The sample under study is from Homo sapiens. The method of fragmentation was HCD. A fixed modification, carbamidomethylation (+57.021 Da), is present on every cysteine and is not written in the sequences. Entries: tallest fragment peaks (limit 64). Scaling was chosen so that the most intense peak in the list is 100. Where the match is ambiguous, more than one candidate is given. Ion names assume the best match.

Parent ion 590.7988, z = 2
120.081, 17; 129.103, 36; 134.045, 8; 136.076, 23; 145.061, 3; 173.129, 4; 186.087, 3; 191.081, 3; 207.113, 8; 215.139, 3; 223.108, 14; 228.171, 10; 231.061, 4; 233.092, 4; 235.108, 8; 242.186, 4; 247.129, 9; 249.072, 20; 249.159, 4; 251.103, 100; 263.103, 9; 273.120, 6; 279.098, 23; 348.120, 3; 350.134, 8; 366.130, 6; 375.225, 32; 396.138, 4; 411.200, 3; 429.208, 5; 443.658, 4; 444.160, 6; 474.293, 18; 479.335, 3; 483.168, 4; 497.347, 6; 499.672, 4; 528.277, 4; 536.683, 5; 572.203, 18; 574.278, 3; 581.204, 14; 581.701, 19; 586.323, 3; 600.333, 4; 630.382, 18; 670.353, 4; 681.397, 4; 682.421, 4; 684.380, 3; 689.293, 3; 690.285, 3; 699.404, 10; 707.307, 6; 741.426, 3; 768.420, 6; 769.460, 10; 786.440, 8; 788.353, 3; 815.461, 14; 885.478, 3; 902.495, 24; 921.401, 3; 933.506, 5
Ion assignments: y1 +D (134.05), y2 +L (247.13), y3 +K (375.23), y4 +V (474.29), y6 +GV (630.38), y8 +GQ (815.46), y9 +S (902.50), b2 +DY (279.10), b3 +S (366.13), b7 (707.31), b3-18 (348.12), b7-18 (689.29), b8-18 (788.35), a2 (251.10), internal SG (145.06), internal GQ (186.09), internal VK (228.17), internal KL (242.19), internal SGQ (273.12), imm(Y) (136.08)
Best candidate: DYSGQGVVKLD (secure)
Modified residues: none
Calculated monoisotopic mass: 1179.5772 Da
Intensity explained: 50%
Protein's organism: Homo sapiens
Residues whose order the peaks leave open: D1-Y2, G4-Q5, G6-V7